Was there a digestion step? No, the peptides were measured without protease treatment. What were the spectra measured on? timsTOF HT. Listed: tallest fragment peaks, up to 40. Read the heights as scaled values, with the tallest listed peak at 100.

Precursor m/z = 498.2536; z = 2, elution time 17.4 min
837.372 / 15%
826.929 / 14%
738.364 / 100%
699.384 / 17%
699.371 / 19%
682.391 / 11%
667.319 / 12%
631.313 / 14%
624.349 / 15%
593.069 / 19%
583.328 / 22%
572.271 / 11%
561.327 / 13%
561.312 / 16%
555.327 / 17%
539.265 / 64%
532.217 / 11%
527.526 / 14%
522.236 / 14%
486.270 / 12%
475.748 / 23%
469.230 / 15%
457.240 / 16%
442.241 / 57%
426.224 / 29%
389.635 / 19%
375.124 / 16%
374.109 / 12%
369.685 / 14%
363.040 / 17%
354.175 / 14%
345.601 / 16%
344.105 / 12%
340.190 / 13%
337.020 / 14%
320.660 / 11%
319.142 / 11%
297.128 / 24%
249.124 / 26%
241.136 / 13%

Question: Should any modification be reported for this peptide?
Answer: No, nothing to report.

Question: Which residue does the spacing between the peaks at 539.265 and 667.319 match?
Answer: Observed difference: 128.054. Matching residue: glutamine (Q). Residue mass: 128.059.

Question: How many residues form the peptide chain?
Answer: Number of residues: 9.

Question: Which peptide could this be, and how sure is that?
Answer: SGIAQKNFM 99%

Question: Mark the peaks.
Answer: y2 (297.128); y4 (539.265); y5 (667.319); y6 (738.364); y6++ (369.685); y7++ (426.224); b5 (457.240); b7 (699.384); y4-NH3 (522.236); int AQKN (442.241)

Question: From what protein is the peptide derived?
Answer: F-box only protein 32 (Fbxo32, Q9CPU7), residues 138 to 146.

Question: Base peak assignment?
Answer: The ion observed at m/z 738.364 is y6. It represents the last 6 residues (AQKNFM), charge 1+.